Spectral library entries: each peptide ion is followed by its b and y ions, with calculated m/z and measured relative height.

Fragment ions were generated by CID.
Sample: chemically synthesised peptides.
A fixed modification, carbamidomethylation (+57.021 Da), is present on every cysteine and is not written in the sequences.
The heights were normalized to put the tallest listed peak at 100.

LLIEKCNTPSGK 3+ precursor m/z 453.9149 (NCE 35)
```text
146.087 <1> y(3)++
147.113 <1> y(1)
194.613 <1> y(4)++
204.134 <1> y(2)
227.175 <12> b(2)
245.137 <1> y(5)++
291.166 <1> y(3)
299.202 <1> b(5)++
302.158 <1> y(6)++
340.259 <1> b(3)
382.174 <1> y(7)++
388.219 <3> y(4)
436.239 <2> b(7)++
446.221 <1> y(8)++
469.302 <1> b(4)
486.763 <2> b(8)++
489.267 <1> y(5)
510.743 <8> y(9)++
535.289 <1> b(9)++
567.285 <100> y(10)++
578.805 <1> b(10)++
597.397 <1> b(5)
603.310 <1> y(6)
623.827 <8> y(11)++
757.428 <1> b(6)
763.340 <1> y(7)
871.471 <1> b(7)
891.435 <1> y(8)
972.518 <1> b(8)
```

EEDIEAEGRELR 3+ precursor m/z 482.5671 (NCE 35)
```text
175.119 <3> y(1)
209.126 <1> y(3)++
259.092 <1> b(2)
287.177 <1> y(4)++
288.203 <30> y(2)
315.688 <24> y(5)++
374.119 <1> b(3)
380.209 <13> y(6)++
415.728 <100> y(7)++
417.246 <4> y(3)
480.249 <1> y(8)++
487.203 <1> b(4)
515.228 <1> b(9)++
536.791 <9> y(9)++
573.347 <1> y(4)
594.304 <33> y(10)++
616.246 <1> b(5)
630.368 <1> y(5)
636.291 <1> b(11)++
658.826 <1> y(11)++
687.283 <1> b(6)
759.411 <1> y(6)
816.326 <1> b(7)
830.448 <1> y(7)
```

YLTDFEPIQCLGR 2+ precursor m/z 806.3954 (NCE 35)
```text
232.140 <1> y(2)
277.155 <5> b(2)
345.224 <2> y(3)
373.703 <1> y(6)++
378.202 <3> b(3)
422.229 <1> y(7)++
486.750 <1> y(8)++
493.229 <8> b(4)
505.255 <11> y(4)
560.284 <2> y(9)++
633.314 <10> y(5)
640.298 <7> b(5)
668.322 <21> y(11)++
724.864 <4> y(12)++
746.398 <2> y(6)
769.340 <27> b(6)
843.451 <100> y(7)
866.393 <1> b(7)
972.493 <33> y(8)
979.477 <5> b(8)
1107.536 <5> b(9)
1119.562 <15> y(9)
1234.589 <9> y(10)
1267.566 <1> b(10)
1335.636 <11> y(11)
1380.650 <4> b(11)
1437.672 <1> b(12)
1448.720 <1> y(12)
```